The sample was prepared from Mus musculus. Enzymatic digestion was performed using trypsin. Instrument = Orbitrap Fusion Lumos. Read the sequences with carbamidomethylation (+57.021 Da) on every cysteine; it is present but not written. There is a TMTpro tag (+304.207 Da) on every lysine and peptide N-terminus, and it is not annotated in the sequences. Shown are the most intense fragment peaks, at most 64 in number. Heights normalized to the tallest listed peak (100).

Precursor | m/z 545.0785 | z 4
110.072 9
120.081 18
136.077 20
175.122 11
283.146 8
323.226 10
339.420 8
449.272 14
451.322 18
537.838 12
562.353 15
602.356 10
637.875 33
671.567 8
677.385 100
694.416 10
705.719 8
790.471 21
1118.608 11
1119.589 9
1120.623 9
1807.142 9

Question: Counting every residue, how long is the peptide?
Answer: Residues: 15.

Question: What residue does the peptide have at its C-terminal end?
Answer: Lysine (K)

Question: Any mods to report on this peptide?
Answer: No, nothing to report.

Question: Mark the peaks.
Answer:
- 451.322: y1
- 537.838: y7^2
- 602.356: y8^2
- 637.875: y9^2
- 694.416: y10^2
- 449.272: b2
- 562.353: b3
- 677.385: b4
- 790.471: b5

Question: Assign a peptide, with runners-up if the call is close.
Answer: GSIDILAEGRPALEK
Confidence: high

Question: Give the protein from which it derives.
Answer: Phosphoribosylformylglycinamidine synthase (Pfas, Q5SUR0), residues 172 to 186.

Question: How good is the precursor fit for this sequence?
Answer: m/z calculated: 545.0751. Resulting error: +6.3 ppm.

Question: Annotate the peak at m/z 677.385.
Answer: The peak at m/z 677.385 comes from b4, that is, the first 4 residues (GSID), charge 1+.

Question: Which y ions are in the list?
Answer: y1, y7, y8, y9 and y10.